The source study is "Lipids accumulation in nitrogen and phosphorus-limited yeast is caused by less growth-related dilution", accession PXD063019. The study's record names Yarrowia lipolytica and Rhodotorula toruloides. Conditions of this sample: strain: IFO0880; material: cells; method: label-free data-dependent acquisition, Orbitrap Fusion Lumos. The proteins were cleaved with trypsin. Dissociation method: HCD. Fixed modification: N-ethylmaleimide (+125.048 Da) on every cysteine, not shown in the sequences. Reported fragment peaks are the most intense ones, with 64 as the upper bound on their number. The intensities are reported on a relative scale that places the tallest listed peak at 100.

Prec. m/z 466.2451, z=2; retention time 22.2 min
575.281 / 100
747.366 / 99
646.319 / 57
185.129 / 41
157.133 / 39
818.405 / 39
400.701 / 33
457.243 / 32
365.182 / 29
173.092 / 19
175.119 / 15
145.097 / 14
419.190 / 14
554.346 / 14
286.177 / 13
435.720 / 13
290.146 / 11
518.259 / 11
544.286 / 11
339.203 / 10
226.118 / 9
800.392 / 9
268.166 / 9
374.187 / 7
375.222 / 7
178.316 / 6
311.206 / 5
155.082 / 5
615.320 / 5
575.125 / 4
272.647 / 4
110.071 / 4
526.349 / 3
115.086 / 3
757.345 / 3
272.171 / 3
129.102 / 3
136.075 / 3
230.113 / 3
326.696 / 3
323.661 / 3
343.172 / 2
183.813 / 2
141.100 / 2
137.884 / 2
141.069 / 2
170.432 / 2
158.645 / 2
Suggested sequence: LATAGVEDR
Reliability: confident, 99%
Modifications: none; Calculated monoisotopic mass: 930.4771 Da; Error: -1.5 ppm; Explained intensity: 84%; Bonds covered: 8 of 8; Observed mass: 930.476 Da; Residues whose order the peaks leave open: none
Peak labels:
145.097	int(AT-CO)
155.082	int(AT-H2O)
157.133	a_2+
173.092	int(AT)
175.119	y_1+
185.129	b_2+
230.113	int(TAG)
268.166	b_3-H2O+
286.177	b_3+
290.146	y_2+
323.661	y_6++
339.203	b_4-H2O+
365.182	y_7-H2O++
374.187	y_7++
400.701	y_8-H2O++
419.190	y_3+
457.243	prec-H2O++
518.259	y_4+
575.281	y_5+
646.319	y_6+
747.366	y_7+
800.392	y_8-H2O+
818.405	y_8+